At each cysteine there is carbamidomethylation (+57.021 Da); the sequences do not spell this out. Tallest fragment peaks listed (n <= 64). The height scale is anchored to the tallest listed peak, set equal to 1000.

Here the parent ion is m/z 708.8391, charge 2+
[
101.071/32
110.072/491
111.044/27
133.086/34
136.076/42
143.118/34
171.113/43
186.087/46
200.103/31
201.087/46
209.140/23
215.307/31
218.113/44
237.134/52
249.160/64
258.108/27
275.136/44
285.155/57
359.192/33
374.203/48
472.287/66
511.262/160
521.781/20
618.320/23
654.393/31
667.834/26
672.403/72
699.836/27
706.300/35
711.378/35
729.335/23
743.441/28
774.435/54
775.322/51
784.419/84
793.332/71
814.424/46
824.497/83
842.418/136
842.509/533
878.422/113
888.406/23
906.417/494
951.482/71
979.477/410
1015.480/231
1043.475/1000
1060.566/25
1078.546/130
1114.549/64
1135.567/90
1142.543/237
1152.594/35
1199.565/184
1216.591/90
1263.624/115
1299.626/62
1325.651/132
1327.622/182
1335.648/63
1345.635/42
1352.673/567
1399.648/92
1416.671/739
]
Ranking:
1) M(ox)RECISIHVGQA (prob. 0.99)
Elemental formula: C57H97N19O19S2
Calculated mass: 1415.6650 Da
Share of listed intensity explained: 68%
Cleavages seen: 7 of 11
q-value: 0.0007
Cleavage: one end was not made by the enzyme
Fragment ions:
ion	m/z
b8	1043.475
precursor	1416.671
b7	906.417
immonium H	110.072
b8-CH4SO	979.477
b9	1142.543
a8	1015.480
b10	1199.565
b11	1327.622
y5	511.262
b7-CH4SO	842.418
b9-CH4SO	1078.546
b11-CH4SO	1263.624
a7	878.422
b10-CH4SO	1135.567
b6	793.332
a9	1114.549
a11	1299.626
int. VGQ	285.155
b6-H2O	775.322
y4	374.203
y2-NH3	201.087
y2	218.113
y3	275.136
y7	711.378
b5	706.300
immonium Q	101.071
y2-H2O	200.103
y3-NH3	258.108
precursor-H2O^2	699.836
b6-CH4SO	729.335
b7-H2O	888.406

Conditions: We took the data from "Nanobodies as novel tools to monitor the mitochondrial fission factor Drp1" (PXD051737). Origin (species): Homo sapiens. Digestion enzyme: trypsin. Spectra were acquired on Q Exactive HF. Multiply charged fragments may be listed at their singly charged m/z, since the data were charge-deconvoluted.